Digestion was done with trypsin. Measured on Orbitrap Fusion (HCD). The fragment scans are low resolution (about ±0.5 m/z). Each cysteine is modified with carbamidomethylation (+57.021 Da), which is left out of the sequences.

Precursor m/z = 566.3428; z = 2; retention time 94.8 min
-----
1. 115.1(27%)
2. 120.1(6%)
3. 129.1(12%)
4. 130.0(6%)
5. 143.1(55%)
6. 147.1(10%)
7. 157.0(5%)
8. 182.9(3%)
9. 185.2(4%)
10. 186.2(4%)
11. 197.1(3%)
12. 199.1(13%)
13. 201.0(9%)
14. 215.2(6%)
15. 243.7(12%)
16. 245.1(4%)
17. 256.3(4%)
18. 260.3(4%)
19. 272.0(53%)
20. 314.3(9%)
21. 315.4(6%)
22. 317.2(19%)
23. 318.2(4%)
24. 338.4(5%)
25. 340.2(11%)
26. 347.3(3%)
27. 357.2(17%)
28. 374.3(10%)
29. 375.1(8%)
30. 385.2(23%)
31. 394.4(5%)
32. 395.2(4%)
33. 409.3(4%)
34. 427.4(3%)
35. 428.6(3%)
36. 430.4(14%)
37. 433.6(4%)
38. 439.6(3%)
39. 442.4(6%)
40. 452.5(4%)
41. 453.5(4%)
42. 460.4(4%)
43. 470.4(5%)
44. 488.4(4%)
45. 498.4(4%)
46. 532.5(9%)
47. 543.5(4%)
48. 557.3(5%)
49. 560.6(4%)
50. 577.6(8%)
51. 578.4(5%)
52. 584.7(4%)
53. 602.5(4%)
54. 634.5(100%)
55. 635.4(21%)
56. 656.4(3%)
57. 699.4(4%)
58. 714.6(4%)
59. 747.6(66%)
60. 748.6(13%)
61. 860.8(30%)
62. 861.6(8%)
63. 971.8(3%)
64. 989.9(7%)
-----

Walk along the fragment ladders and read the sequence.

A neutral mass of 1130.671 Da follows from the precursor at m/z 566.3428 with charge 2+.

The y-ion series, read from the C-terminus, with a start of 19.018 (water plus a proton):
y1 147.1: +128.1 = K/Q
y2 260.3: +113.2 = L/I
y3 317.2: +56.9 = G
y4 430.4: +113.2 = L/I
y6 634.5: +204.1 = possibly F + G, or G + M(+15.99) (order not shown)
y7 747.6: +113.1 = L/I
y8 860.8: +113.2 = L/I
Mass difference, last y ion to MH+: 270.9 = possibly D + R (order not shown)

b series, N-terminal residue first, counted from a proton (1.007):
b2 143.1: +142.1 = a mass that would fit A + A
b3 272.0: +128.9 = E
b4 385.2: +113.2 = L/I
b5 498.4: +113.2 = L/I

Reading, N- to C-terminus: {142.1}ELL{204.1}LGL(K/Q) (unresolved stretches are given as masses). Leu and Ile weigh the same, so both are written L.

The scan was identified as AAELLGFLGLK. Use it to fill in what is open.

Gap 142.1 -> AA (142.074)
Gap 204.1 -> GF (204.090)
Whole peptide: calculated 1130.670 Da, measured 1130.671.

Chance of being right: 99%
Assigned peaks: 115.1 = a2; 120.1 = immonium F; 129.1 = y1-H2O; 143.1 = b2; 147.1 = y1; 260.3 = y2; 272.0 = b3; 317.2 = y3; 357.2 = a4; 374.3 = y7^2; 385.2 = b4; 430.4 = y4; 498.4 = b5; 634.5 = y6; 635.4 = y6 M+1; 747.6 = y7; 748.6 = y7 M+1; 860.8 = y8; 861.6 = y8 M+1; 971.8 = y9-H2O